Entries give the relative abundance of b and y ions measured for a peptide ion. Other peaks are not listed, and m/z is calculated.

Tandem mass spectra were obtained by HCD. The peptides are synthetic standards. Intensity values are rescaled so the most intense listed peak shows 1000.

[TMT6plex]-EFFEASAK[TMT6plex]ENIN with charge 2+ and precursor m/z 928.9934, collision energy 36
359.213: 1000 (b1)
506.281: 540 (b2)
653.350: 370 (b3)
684.882: 350 (b8^2+)
749.403: 410 (b9^2+)
749.891: 220 (y11^2+)
782.392: 580 (b4)
806.425: 870 (b10^2+)
846.488: 160 (y5)
853.429: 300 (b5)
862.967: 210 (b11^2+)
917.525: 140 (y6)
940.461: 220 (b6)
1004.557: 190 (y7)
1011.498: 130 (b7)
1075.594: 180 (y8)
1204.637: 70 (y9)
1351.706: 60 (y10)
1498.774: 70 (y11)

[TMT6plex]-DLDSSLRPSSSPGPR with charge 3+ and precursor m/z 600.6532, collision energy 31
175.119: 74 (y1)
345.197: 74 (b1)
392.701: 74 (y8^2+)
426.246: 37 (y4)
508.782: 296 (b7^2+)
573.308: 593 (b3)
614.326: 1000 (y12^2+)
687.857: 185 (b11^2+)
728.381: 111 (y14^2+)
747.372: 111 (b5)
764.894: 222 (b13^2+)
784.395: 370 (y8)
813.420: 74 (b14^2+)
860.456: 37 (b6)

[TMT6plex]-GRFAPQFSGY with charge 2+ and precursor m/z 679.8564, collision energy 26
182.081: 200 (y1)
239.103: 200 (y2)
326.135: 120 (y3)
379.729: 110 (b5^2+)
443.758: 360 (b6^2+)
473.203: 110 (y4)
517.293: 660 (b7^2+)
560.809: 1000 (b8^2+)
589.319: 880 (b9^2+)
590.361: 70 (b3)
661.398: 420 (b4)
698.314: 460 (y6)
769.352: 70 (y7)
886.510: 330 (b6)
1033.578: 260 (b7)
1120.610: 80 (b8)
1177.632: 60 (b9)

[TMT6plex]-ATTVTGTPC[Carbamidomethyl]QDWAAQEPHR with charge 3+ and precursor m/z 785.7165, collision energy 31
175.119: 160 (y1)
301.207: 80 (b1)
312.178: 30 (y2)
402.255: 50 (b2)
404.707: 20 (y7^2+)
409.231: 480 (y3)
497.746: 20 (y8^2+)
503.303: 180 (b3)
538.273: 170 (y4)
602.371: 380 (b4)
666.332: 190 (y5)
699.304: 20 (y11^2+)
703.419: 270 (b5)
737.369: 470 (y6)
747.831: 230 (y12^2+)
760.440: 380 (b6)
798.355: 10 (y13^2+)
808.406: 500 (y7)
861.488: 1000 (b7)
977.447: 20 (y17^2+)
994.485: 300 (y8)
1109.512: 250 (y9)
1118.571: 50 (b9)
1237.571: 150 (y10)
1246.630: 20 (b10)
1361.657: 100 (b11)
1397.602: 70 (y11)
1494.654: 130 (y12)

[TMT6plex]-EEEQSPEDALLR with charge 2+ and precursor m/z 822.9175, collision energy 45
175.119: 1000 (y1)
288.203: 130 (y2)
359.213: 380 (b1)
401.287: 70 (y3)
472.324: 850 (y4)
488.255: 420 (b2)
587.351: 130 (y5)
617.298: 480 (b3)
745.357: 360 (b4)
813.446: 130 (y7)
832.389: 380 (b5)
900.479: 60 (y8)
1058.484: 40 (b7)
1173.511: 190 (b8)

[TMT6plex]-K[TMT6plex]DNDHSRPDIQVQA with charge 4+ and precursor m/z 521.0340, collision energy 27
218.114: 40 (y2)
351.731: 20 (b2^2+)
466.266: 40 (b4^2+)
508.604: 70 (b9^3+)
546.298: 110 (b10^3+)
588.985: 1000 (b11^3+)
622.007: 570 (b12^3+)
664.694: 150 (b13^3+)
882.973: 40 (b11^2+)

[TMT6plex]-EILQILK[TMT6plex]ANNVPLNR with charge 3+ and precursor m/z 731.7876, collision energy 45
175.119: 490 (y1)
289.162: 80 (y2)
359.213: 1000 (b1)
402.246: 30 (y3)
472.297: 460 (b2)
499.299: 330 (y4)
585.381: 290 (b3)
598.367: 70 (y5)
627.878: 10 (y9^2+)
648.936: 80 (b7^2+)
684.455: 40 (b8^2+)
712.410: 50 (y6)
713.440: 350 (b4)
740.962: 20 (y11^2+)
741.476: 70 (b9^2+)
798.498: 100 (b10^2+)
826.524: 120 (b5)
897.490: 80 (y8)
939.608: 50 (b6)
1254.748: 10 (y9)

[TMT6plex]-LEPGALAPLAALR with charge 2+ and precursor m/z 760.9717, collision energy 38
175.119: 380 (y1)
288.203: 40 (y2)
343.254: 630 (b1)
359.240: 40 (y3)
430.277: 40 (y4)
472.297: 1000 (b2)
543.361: 10 (y5)
569.350: 20 (b3)
626.371: 60 (b4)
640.414: 160 (y6)
697.408: 220 (b5)
711.451: 100 (y7)
810.492: 160 (b6)
824.535: 60 (y8)
881.529: 370 (b7)
895.572: 30 (y9)
952.594: 60 (y10)
1049.647: 910 (y11)
1091.666: 30 (b9)
1162.703: 30 (b10)
1178.689: 200 (y12)
1233.740: 20 (b11)
1346.824: 30 (b12)

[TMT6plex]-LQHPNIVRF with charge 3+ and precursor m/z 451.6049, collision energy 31
166.086: 20 (y1)
304.690: 60 (b3^2+)
322.187: 50 (y2)
343.254: 210 (b1)
373.221: 260 (y6^2+)
410.237: 70 (b5^2+)
421.256: 140 (y3)
441.751: 10 (y7^2+)
466.779: 30 (b6^2+)
471.313: 1000 (b2)
516.314: 10 (b7^2+)
534.340: 250 (y4)
608.372: 450 (b3)
648.383: 550 (y5)
745.436: 480 (y6)
882.494: 20 (y7)

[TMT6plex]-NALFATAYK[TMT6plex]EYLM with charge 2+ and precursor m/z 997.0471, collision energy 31
344.213: 333 (b1)
415.250: 583 (b2)
528.334: 750 (b3)
675.403: 417 (b4)
719.927: 333 (b9^2+)
746.440: 333 (b5)
784.448: 833 (b10^2+)
847.488: 250 (b6)
865.980: 1000 (b11^2+)
912.506: 167 (y5)
918.525: 167 (b7)
922.522: 1000 (b12^2+)
1075.570: 167 (y6)
1146.607: 167 (y7)
1247.654: 167 (y8)
1318.691: 167 (y9)
1465.760: 167 (y10)

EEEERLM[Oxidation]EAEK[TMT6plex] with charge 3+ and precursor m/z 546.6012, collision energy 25
253.163: 30 (y2^2+)
259.092: 110 (b2)
288.681: 70 (y3^2+)
353.203: 20 (y4^2+)
376.276: 500 (y1)
393.685: 40 (b6^2+)
426.720: 90 (y5^2+)
483.262: 50 (y6^2+)
505.318: 1000 (y2)
561.313: 130 (y7^2+)
576.355: 320 (y3)
625.834: 220 (y8^2+)
690.356: 500 (y9^2+)
705.398: 260 (y4)
754.877: 60 (y10^2+)
786.363: 50 (b6)
852.433: 30 (y5)

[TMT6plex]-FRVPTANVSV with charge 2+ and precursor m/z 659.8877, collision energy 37
118.086: 40 (y1)
205.118: 210 (y2)
304.187: 10 (y3)
377.239: 20 (b1)
415.758: 40 (b5^2+)
451.276: 90 (b6^2+)
508.298: 1000 (b7^2+)
533.340: 60 (b2)
557.832: 280 (b8^2+)
601.348: 240 (b9^2+)
632.408: 30 (b3)
687.367: 20 (y7)
830.509: 20 (b5)
901.546: 40 (b6)
942.537: 10 (y9)
1015.589: 210 (b7)
1114.657: 20 (b8)

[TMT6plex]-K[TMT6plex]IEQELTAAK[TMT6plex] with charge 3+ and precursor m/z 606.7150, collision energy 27
350.760: 70 (b2^2+)
376.276: 300 (y1)
415.281: 450 (b3^2+)
447.313: 410 (y2)
479.310: 200 (b4^2+)
518.350: 540 (y3)
543.832: 920 (b5^2+)
600.374: 1000 (b6^2+)
619.398: 760 (y4)
650.897: 460 (b7^2+)
686.416: 190 (b8^2+)
721.935: 150 (b9^2+)
732.482: 240 (y5)
861.524: 100 (y6)
989.583: 140 (y7)

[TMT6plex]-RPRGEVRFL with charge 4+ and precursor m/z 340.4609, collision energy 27
132.102: 444 (y1)
193.639: 944 (b1^2+)
213.813: 167 (b3^3+)
232.820: 167 (b4^3+)
275.835: 1000 (b5^3+)
279.170: 278 (y2)
308.857: 222 (b6^3+)
325.191: 111 (y8^3+)
348.727: 111 (b4^2+)
360.891: 556 (b7^3+)
409.914: 111 (b8^3+)
413.248: 278 (b5^2+)
435.271: 556 (y3)
462.782: 278 (b6^2+)
487.283: 778 (y8^2+)
534.340: 389 (y4)
663.382: 56 (y5)
720.404: 111 (y6)